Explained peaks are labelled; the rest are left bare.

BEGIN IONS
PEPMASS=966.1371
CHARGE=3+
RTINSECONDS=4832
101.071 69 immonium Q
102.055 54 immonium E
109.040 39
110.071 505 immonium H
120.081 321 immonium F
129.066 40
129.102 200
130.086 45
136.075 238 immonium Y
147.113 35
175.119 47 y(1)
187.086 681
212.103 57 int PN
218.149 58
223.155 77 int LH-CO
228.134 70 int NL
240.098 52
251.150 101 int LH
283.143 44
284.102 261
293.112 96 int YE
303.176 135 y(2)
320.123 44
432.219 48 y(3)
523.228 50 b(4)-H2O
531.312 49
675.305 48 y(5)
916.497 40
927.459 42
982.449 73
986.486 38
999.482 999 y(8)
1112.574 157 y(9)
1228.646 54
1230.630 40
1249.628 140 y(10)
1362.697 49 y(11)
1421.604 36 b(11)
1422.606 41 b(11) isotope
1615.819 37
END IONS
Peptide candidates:
  FNKEQQNAFYEILHLPNLNEEQR with a sodium ion in place of a proton (+21.982 Da) (unlocalised): uncertain, 40%

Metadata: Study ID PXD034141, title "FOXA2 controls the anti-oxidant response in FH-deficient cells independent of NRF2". This sample is of Mus musculus origin. Sample conditions: strain: Fh1fl/fl cell line; material: cells; genotype: wild type (Fh1 floxed); treatment: normal IgG pull-down; time: 48 hours culture; extract: RIME immunoprecipitation, on-bead tryptic digest. Digested with trypsin. Run on Q Exactive HF, fragmented with HCD.